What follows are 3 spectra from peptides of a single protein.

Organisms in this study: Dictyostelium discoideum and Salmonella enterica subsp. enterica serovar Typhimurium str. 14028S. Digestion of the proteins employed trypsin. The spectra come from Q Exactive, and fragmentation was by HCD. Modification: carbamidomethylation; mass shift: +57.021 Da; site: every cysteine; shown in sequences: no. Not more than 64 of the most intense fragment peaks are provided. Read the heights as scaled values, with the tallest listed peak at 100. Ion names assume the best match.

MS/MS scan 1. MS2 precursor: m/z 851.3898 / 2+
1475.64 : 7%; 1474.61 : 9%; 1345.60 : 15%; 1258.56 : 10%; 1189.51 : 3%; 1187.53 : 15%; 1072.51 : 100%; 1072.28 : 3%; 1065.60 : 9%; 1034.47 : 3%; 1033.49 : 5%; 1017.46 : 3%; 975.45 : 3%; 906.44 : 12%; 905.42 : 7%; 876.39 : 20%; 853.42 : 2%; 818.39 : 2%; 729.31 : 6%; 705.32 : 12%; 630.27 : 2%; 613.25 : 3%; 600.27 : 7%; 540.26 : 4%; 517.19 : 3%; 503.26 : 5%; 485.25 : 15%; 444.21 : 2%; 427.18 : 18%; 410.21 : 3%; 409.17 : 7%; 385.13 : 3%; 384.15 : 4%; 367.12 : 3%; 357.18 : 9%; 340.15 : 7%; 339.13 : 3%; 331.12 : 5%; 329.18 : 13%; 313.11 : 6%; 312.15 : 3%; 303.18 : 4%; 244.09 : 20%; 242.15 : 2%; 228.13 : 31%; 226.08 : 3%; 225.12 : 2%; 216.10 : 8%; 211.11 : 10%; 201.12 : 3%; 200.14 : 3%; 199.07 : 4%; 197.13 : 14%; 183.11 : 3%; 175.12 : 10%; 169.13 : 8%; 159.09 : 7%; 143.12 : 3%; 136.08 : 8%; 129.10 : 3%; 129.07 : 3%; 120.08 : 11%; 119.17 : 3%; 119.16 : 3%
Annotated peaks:
- 175.12: y1 +R
- 485.25: y3 +YF
- 600.27: y4 +D
- 729.31: y5 +E
- 876.39: y6 +F
- 975.45: y7 +V
- 1072.51: y8 +P
- 1187.53: y9 +D
- 1258.56: y10 +A
- 1345.60: y11 +S
- 228.13: b2 +IN
- 357.18: b3 +E
- 444.21: b4 +S
- 630.27: b6 +AD
- 211.11: b2-NH3
- 340.15: b3-NH3
- 427.18: b4-NH3
- 613.25: b6-NH3
- 200.14: a2
- 329.18: a3
- 169.13: PV-CO internal
- 197.13: PV internal
- 216.10: NE-CO internal
- 226.08: NE-H2O internal
- 244.09: NE internal
- 312.15: DPV internal
- 313.11: NES-H2O internal
- 331.12: NES internal
- 120.08: imm F
- 136.08: imm Y
Top hit: INESADPVFEDYFR
Confidence: 99%

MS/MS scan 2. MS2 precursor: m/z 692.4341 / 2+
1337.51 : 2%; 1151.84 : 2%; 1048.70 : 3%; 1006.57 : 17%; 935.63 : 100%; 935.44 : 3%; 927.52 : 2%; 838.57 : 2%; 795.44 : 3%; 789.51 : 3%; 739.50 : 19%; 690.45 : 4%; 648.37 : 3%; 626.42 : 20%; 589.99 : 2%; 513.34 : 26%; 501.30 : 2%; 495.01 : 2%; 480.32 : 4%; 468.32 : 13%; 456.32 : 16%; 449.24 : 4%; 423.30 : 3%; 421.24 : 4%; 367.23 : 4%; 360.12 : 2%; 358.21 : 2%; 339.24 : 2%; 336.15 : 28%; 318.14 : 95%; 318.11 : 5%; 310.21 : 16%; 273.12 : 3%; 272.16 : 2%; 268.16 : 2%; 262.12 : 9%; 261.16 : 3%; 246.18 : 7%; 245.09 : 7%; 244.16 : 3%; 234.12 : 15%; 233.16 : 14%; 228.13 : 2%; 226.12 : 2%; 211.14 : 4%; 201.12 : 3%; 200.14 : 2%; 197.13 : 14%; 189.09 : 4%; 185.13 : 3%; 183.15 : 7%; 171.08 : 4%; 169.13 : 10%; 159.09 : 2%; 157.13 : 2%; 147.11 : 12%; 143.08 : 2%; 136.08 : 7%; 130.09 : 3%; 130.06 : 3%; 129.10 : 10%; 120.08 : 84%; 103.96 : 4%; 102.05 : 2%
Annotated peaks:
- 147.11: y1 +K
- 246.18: y2 +V
- 456.32: y4 +PI
- 513.34: y5 +G
- 626.42: y6 +I
- 739.50: y7 +L
- 838.57: y8 +V
- 935.63: y9 +P
- 468.32: y9++
- 1048.70: y10 +I
- 189.09: b2 +ST
- 336.15: b3 +F
- 449.24: b4 +I
- 129.10: y1-H2O
- 130.09: y1-NH3
- 171.08: b2-H2O
- 318.14: b3-H2O
- 421.24: a4
- 169.13: PV-CO internal
- 183.15: IP-CO internal
- 197.13: PV internal
- 211.14: IP internal
- 233.16: FI-CO internal
- 261.16: FI internal
- 268.16: IGP internal
- 310.21: IPV internal
- 358.21: FIP internal
- 367.23: GPIV internal
- 423.30: IPVL internal
- 480.32: PVLIG internal
- 120.08: imm F
Top hit: STFIPVLIGPIVK
Confidence: 99%

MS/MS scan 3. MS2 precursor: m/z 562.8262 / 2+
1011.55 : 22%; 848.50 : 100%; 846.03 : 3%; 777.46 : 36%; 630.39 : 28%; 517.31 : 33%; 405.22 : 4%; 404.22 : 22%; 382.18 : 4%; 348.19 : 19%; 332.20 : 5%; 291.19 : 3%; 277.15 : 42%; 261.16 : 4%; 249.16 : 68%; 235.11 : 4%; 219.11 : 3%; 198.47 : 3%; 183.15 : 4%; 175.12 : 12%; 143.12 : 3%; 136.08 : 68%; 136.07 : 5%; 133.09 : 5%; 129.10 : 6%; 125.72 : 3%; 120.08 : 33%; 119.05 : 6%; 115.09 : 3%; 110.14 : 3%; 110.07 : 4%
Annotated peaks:
- 175.12: y1 +R
- 404.22: y4 +GTA
- 517.31: y5 +L
- 630.39: y6 +I
- 777.46: y7 +F
- 848.50: y8 +A
- 1011.55: y9 +Y
- 277.15: b2 +IY
- 348.19: b3 +A
- 249.16: a2
- 219.11: AF internal
- 235.11: YA internal
- 261.16: FI internal
- 332.20: AFI internal
- 382.18: YAF internal
- 120.08: imm F
- 136.08: imm Y
Top hit: IYAFILGTAR
Confidence: 99%

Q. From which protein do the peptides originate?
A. SH3 domain-containing protein (docA, Q54DS6, Dictyostelium discoideum).